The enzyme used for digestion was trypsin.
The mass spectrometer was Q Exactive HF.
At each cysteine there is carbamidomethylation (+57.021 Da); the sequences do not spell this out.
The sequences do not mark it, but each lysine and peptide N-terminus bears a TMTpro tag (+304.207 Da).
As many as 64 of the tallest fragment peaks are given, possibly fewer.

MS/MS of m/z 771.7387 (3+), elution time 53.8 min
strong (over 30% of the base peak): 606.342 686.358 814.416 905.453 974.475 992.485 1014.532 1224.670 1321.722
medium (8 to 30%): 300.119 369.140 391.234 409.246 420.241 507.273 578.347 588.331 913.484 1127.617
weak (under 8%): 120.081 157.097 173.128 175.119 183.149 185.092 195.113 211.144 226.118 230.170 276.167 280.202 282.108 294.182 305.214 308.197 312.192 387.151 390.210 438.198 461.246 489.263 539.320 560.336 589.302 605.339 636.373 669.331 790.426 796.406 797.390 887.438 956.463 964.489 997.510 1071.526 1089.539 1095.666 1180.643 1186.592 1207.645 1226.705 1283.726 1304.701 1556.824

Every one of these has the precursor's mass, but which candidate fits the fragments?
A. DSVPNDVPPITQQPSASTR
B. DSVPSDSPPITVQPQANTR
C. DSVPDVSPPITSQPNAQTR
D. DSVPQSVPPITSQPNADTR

It's B: DSVPSDSPPITVQPQANTR. b and y ion matches: 5 for A, 20 for B, 8 for C and 5 for D.

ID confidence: very high
Peak annotations: y1+ (175.119), y2+ (276.167), y3+ (390.210), y4+ (461.246), y5+ (589.302), y6+ (686.358), y7+ (814.416), y8+ (913.484), y9+ (1014.532), y10+ (1127.617), y11+ (1224.670), y12+ (1321.722), b1+ (420.241), b2+ (507.273), b3+ (606.342), b5+ (790.426), b6+ (905.453), b7+ (992.485), b8+ (1089.539), b9+ (1186.592), y6-NH3+ (669.331), y7-H2O+ (796.406), y7-NH3+ (797.390), y9-NH3+ (997.510), y11-NH3+ (1207.645), y12-NH3+ (1304.701), b2-H2O+ (489.263), b3-H2O+ (588.331), b6-H2O+ (887.438), b7-H2O+ (974.475), b8-H2O+ (1071.526), a3+ (578.347), a7+ (964.489), PS-CO internal (157.097), PI-CO internal (183.149), PS internal (185.092), PP internal (195.113), PI internal (211.144), QP internal (226.118), PSD-H2O internal (282.108), PIT-H2O internal (294.182), PSD internal (300.119), PPI internal (308.197), PIT internal (312.192), PSDS internal (387.151), PPIT internal (409.246), PITVQ internal (539.320), PPITVQ internal (636.373), whole tag (305.214)